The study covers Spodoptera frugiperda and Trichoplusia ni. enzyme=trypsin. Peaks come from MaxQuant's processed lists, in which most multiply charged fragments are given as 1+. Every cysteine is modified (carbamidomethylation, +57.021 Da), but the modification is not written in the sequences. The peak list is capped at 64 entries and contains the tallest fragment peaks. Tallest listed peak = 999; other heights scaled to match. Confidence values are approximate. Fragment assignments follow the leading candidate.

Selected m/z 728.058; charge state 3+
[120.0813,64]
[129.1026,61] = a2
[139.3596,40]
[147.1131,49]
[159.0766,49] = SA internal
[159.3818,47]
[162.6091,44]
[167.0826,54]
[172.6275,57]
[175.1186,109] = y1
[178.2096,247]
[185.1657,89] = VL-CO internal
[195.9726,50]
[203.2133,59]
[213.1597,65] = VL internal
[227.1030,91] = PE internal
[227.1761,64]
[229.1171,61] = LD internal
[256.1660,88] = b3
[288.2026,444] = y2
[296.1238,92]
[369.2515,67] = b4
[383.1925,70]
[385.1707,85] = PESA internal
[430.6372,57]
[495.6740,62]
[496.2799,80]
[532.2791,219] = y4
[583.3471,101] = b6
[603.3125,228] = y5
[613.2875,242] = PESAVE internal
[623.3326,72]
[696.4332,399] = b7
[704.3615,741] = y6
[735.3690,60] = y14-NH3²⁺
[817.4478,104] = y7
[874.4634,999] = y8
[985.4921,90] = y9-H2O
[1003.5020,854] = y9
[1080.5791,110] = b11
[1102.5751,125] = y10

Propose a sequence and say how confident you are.
- VGVLDVLPESAVEGLTAEDLR (confident)